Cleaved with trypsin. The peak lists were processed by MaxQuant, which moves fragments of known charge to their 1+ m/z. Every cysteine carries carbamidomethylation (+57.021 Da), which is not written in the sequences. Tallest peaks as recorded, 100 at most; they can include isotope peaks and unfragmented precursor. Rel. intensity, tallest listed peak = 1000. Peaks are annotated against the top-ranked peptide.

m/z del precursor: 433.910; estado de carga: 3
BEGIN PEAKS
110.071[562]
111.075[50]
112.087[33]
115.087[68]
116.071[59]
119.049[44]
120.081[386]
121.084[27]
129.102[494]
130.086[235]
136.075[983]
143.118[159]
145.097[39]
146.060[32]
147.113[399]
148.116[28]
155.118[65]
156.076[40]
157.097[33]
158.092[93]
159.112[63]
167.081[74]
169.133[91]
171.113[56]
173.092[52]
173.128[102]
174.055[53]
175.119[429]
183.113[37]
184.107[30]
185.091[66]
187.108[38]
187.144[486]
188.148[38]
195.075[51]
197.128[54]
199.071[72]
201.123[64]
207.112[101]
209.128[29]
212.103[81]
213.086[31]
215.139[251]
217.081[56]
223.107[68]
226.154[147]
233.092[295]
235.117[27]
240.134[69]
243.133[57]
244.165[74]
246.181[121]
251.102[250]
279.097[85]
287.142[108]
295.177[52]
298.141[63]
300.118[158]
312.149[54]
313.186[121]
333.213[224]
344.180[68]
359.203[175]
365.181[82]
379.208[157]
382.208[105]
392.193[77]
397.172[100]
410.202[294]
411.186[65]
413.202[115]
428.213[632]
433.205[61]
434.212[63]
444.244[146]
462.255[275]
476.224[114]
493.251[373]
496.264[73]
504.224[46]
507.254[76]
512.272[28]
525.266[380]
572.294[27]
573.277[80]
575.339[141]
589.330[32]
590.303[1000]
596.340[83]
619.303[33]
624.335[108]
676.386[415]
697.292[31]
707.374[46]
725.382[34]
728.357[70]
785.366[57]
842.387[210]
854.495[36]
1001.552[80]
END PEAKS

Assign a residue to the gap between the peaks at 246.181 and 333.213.
Gap of 87.032 observed, consistent with residue mass 87.032 for serine (S).

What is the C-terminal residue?
That is lysine (K).

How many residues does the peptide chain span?
Residue count: 12.

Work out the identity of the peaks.
147.113 y1, 246.181 y2, 333.213 y3, 462.255 y4, 575.339 y5, 676.386 y6, 226.154 b2, 313.186 b3, 157.097 b3++, 428.213 b4, 525.266 b5, 624.335 b6, 725.382 b7, 129.102 y1-H2O, 130.086 y1-NH3, 444.244 y4-H2O, 854.495 y8-H2O, 209.128 b2-NH3, 295.177 b3-H2O, 410.202 b4-H2O, 411.186 b4-NH3, 507.254 b5-H2O, 707.374 b7-H2O, 596.340 a6, 300.118 int PSD, 344.180 int TIE, 397.172 int PSDP, 413.202 int DPVT, 148.116 y1 isotope

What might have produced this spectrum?
KPSDPVTIESVK
Assignment confidence: 0.99

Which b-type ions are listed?
b2, b3, b4, b5, b6 and b7.